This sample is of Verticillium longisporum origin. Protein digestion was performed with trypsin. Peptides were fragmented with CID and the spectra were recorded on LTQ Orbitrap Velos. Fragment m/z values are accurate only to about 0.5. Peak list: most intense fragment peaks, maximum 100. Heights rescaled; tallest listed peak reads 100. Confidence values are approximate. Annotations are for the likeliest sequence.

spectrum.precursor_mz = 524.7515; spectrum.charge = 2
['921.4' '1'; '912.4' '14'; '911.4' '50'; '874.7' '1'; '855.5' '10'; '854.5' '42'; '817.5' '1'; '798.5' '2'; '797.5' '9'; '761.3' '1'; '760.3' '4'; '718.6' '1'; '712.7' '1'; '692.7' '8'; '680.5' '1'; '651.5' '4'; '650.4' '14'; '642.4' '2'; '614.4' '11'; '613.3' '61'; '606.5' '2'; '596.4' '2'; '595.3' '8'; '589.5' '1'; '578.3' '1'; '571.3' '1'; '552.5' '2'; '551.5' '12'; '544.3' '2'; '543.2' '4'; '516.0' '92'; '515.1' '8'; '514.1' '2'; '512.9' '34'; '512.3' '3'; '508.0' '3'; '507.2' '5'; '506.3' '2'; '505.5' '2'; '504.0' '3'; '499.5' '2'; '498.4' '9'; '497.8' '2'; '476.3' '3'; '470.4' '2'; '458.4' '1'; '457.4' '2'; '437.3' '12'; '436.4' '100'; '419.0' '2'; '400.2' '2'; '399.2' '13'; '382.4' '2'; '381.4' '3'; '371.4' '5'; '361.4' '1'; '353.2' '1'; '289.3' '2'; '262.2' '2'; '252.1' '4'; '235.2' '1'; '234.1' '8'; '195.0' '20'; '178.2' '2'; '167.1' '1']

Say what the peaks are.
195.0 b2, 234.1 b3-H2O, 252.1 b3, 289.3 y3, 371.4 a4, 399.2 b4, 400.2 b4+i, 436.4 y4, 437.3 y4+i, 498.4 b5, 499.5 b5+i, 516.0 p-H2O²⁺, 551.5 y5, 552.5 y5+i, 595.3 b6-H2O, 596.4 b6-H2O+i, 613.3 b6, 614.4 b6+i, 650.4 y6, 651.5 y6+i, 760.3 b7, 761.3 b7+i, 797.5 y7, 798.5 y7+i, 854.5 y8, 855.5 y8+i, 911.4 y9, 912.4 y9+i

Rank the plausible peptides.
HGGFVDFGGR (almost certain)